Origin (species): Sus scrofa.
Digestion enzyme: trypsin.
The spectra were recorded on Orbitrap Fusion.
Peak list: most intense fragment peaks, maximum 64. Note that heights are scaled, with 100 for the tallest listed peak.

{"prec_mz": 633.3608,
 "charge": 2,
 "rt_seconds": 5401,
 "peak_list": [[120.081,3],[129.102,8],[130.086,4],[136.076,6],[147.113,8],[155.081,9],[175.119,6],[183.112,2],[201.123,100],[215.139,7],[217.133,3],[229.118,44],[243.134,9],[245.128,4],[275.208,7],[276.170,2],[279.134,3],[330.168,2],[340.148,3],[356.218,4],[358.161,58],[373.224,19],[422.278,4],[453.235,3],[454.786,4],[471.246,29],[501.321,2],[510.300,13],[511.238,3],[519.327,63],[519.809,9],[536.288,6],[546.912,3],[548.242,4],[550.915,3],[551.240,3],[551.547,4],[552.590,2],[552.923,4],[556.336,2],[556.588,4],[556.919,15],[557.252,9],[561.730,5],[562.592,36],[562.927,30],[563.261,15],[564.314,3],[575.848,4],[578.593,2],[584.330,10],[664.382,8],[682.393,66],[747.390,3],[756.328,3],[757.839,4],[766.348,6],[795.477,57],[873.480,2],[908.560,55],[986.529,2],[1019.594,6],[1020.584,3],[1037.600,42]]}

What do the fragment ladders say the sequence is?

For the precursor at m/z 633.3608 in charge state 2+, the neutral mass is 1264.707 Da.

y ions: C-terminus first, starting mass water plus a proton (19.018):
y1 147.113: +128.095 = K
y2 275.208: +128.095 = K
y3 422.278: +147.070 = F
y4 519.327: +97.049 = P
y5 682.393: +163.066 = Y
y6 795.477: +113.084 = L/I
y7 908.560: +113.083 = L/I
y8 1037.600: +129.040 = E
MH+ minus the last y ion: 228.11 = a gap (could be D + L/I, or E + V, in either order)

b series, N-terminal end first, starting from the mass of a proton (1.007):
b2 229.118: +228.111 = a gap (could be D + L/I, or E + V, or M + P, in either order)
b3 358.161: +129.043 = E
b4 471.246: +113.085 = L/I
b5 584.330: +113.084 = L/I
b6 747.390: +163.060 = Y

Putting the steps together: [gap 228.111]ELLYPFKK. This is not a full sequence. Read L as L or I.

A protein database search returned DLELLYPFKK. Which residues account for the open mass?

DL accounts for the 228.111 gap (calc. 228.111).
Whole peptide: calculated 1264.707 Da, measured 1264.707.

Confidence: 0.99
Fragment matches:
m/z 201.123: a2
m/z 682.393: y5
m/z 519.327: y4
m/z 358.161: b3
m/z 795.477: y6
m/z 908.560: y7
m/z 229.118: b2
m/z 1037.600: y8
m/z 471.246: b4
m/z 373.224: internal PFK
m/z 510.300: y8-H2O²⁺
m/z 584.330: b5
m/z 243.134: internal LE
m/z 147.113: y1
m/z 129.102: y1-H2O
m/z 275.208: y2
m/z 215.139: internal LE-CO
m/z 1019.594: y8-H2O
m/z 136.076: imm Y
m/z 536.288: internal YPFK
m/z 245.128: internal PF
m/z 130.086: y1-NH3
m/z 422.278: y3
m/z 356.218: internal LEL
m/z 575.848: y9²⁺
m/z 454.786: y7²⁺
m/z 120.081: imm F
m/z 453.235: b4-H2O
m/z 217.133: internal PF-CO
m/z 747.390: b6
m/z 1020.584: y8-NH3
m/z 340.148: b3-H2O
m/z 330.168: a3
m/z 556.336: a5
m/z 276.170: internal FK
m/z 501.321: y4-H2O